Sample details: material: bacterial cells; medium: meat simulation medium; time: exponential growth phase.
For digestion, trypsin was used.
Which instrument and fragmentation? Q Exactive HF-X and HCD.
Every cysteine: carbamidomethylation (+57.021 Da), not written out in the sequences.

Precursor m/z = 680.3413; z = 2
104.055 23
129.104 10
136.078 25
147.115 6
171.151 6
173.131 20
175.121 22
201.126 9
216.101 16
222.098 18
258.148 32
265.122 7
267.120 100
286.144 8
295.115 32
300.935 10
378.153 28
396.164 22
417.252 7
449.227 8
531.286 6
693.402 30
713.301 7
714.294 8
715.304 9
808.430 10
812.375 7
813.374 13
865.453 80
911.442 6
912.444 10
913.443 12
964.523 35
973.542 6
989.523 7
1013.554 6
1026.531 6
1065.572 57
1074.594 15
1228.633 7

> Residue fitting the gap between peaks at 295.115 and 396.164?
Delta = 101.049; match: threonine (T) (residue mass 101.048).

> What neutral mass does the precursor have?
That works out to 1358.668 Da: (m/z − 1.00728) × 2.

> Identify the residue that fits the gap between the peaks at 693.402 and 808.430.
Gap of 115.028 observed, consistent with residue mass 115.027 for aspartate (D).

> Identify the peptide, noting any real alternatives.
MYTVGDYLLER
Chance of being right: 99%

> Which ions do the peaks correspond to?
267.120 is a2, 865.453 is y7, 1065.572 is y9, 964.523 is y8, 295.115 is b2, 258.148 is int. TVG, 693.402 is y5, 378.153 is b3-H2O, 136.078 is immonium Y, 104.055 is immonium M, 175.121 is y1, 396.164 is b3, 173.131 is int. TV-CO, 808.430 is y6, 201.126 is int. TV, 417.252 is y3, 265.122 is int. YT, 1228.633 is y10